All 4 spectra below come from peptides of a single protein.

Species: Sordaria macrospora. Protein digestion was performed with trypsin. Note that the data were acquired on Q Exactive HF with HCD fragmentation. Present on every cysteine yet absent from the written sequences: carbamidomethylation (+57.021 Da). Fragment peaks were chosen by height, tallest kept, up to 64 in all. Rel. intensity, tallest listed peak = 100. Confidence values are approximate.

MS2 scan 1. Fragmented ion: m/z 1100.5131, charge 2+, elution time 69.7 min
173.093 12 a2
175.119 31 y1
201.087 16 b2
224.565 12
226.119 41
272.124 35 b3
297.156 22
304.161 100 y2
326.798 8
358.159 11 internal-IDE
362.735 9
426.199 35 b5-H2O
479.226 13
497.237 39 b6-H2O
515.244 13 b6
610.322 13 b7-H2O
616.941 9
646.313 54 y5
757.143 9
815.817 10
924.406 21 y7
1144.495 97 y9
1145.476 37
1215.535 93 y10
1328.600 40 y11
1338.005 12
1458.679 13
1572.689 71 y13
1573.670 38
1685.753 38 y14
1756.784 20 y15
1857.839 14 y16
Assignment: EAAATAIDEIAGYYDNLDER
Estimated confidence: secure
Competing matches: none found

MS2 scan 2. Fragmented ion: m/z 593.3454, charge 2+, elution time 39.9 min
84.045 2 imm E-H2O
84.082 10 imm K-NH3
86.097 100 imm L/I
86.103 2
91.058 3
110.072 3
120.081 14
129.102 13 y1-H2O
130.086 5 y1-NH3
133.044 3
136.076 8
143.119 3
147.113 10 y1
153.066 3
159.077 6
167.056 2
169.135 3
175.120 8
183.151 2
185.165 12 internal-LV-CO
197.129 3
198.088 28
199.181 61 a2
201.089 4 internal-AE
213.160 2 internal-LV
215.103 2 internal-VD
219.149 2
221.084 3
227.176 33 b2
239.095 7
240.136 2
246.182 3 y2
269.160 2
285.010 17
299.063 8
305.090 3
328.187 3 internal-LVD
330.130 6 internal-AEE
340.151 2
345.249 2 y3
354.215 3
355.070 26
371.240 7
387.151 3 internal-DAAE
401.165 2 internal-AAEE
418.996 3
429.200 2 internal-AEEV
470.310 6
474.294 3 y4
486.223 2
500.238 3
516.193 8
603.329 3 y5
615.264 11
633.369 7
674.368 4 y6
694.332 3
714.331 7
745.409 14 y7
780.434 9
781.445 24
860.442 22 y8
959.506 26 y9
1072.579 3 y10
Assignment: ILVDAAEEVVK
Estimated confidence: secure
Competing matches: none found

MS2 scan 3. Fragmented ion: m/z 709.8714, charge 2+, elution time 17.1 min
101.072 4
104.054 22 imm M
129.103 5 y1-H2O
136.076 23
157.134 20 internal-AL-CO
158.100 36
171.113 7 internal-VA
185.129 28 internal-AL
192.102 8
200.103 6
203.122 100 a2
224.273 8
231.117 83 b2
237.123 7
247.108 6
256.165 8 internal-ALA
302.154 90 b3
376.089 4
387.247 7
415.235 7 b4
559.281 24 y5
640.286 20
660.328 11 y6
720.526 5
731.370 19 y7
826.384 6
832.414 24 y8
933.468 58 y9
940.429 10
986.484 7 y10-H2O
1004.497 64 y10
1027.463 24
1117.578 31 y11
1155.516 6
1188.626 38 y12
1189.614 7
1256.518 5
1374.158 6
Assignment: MVALATTATHSSTK
Estimated confidence: secure
Competing matches: none found
Probably mixed in: YTQSNSVCYAAR (2+), giving y5 640.29, y7 826.38, y8 940.43, y9 1027.46, y10 1155.52

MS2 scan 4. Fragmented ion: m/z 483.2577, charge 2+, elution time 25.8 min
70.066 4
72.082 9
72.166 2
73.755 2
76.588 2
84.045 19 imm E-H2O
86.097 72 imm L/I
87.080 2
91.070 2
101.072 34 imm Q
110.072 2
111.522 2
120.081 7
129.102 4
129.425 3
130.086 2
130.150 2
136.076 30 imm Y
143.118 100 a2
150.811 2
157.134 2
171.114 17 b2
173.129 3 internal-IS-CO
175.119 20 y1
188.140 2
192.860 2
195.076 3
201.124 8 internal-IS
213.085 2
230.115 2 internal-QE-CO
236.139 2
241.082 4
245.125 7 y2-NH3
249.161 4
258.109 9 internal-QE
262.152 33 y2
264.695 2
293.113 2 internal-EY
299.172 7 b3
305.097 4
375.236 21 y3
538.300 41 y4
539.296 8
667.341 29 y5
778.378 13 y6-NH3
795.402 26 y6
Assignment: GLQEYISR
Estimated confidence: secure
Competing matches: none found

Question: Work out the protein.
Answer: Aromatic-L-amino-acid decarboxylase (SMACR_00940, A0A8S8ZWU6).

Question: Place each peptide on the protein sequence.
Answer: EAAATAIDEIAGYYDNLDER (8-27), MVALATTATHSSTK (191-204), GLQEYISR (394-401), ILVDAAEEVVK (497-507).

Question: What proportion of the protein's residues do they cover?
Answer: Coverage = 53/508 residues = 10%.